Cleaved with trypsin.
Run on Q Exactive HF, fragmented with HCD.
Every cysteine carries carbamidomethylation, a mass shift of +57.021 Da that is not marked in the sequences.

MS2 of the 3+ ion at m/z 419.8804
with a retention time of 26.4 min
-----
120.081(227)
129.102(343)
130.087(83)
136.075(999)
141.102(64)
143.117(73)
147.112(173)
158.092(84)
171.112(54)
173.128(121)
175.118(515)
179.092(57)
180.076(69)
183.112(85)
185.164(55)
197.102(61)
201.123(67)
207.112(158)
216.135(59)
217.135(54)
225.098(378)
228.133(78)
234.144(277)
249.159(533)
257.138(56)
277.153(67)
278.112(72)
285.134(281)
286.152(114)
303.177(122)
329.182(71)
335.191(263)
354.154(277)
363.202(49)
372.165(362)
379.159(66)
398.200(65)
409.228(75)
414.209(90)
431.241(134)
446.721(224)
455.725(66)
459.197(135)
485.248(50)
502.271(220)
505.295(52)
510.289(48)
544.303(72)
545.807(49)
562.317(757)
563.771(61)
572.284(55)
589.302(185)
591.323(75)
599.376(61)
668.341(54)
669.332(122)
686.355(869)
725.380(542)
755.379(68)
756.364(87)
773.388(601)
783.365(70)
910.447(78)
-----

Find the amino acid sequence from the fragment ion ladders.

At charge 3+, a precursor m/z of 419.8804 gives a neutral mass of 1256.619 Da.

y series (read from the C-terminus; start 19.018, water plus a proton):
y1 175.118: +156.100 = R
y2 303.177: +128.059 = Q
y3 431.241: +128.064 = Q
y4 502.271: +71.030 = A
y5 589.302: +87.031 = S
y6 686.355: +97.053 = P
y7 773.388: +87.033 = S
y8 910.447: +137.059 = H
Step from the final y ion to the whole peptide (MH+): 347.18 = a stretch that the mass alone does not identify

b ions, from the N-terminus, starting at a proton (1.007):
b2 201.123: +200.116 = maybe L/I + S, or T + V; order not shown
b4 485.248: +284.125 = maybe F + H; order not shown
b5 572.284: +87.036 = S
b6 669.332: +97.048 = P
b7 756.364: +87.032 = S

Across the two ladders, b 201.123 to the complement of y 910.447: 147.06 = F

So far the sequence reads {200.116}FHSPSAQQR, with masses in place of the unread parts.

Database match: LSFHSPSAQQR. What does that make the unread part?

200.116: LS, 200.116 by calculation
The whole peptide comes to 1256.626 Da, against 1256.619 measured.

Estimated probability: 99%
Explained peaks: [(120.08, "immonium F"), (158.09, "y1-NH3"), (173.13, "a2"), (175.12, "y1"), (183.11, "b2-H2O"), (201.12, "b2"), (286.15, "y2-NH3"), (303.18, "y2"), (354.15, "internal SFH-H2O"), (372.17, "internal SFH"), (414.21, "b8++"), (431.24, "y3"), (446.72, "y8-H2O++"), (455.73, "y8++"), (459.20, "internal SFHS"), (485.25, "b4"), (502.27, "y4"), (563.77, "y10-H2O++"), (572.28, "b5"), (589.30, "y5"), (668.34, "y6-H2O"), (669.33, "b6"), (686.36, "y6"), (755.38, "y7-H2O"), (756.36, "b7"), (773.39, "y7"), (910.45, "y8")]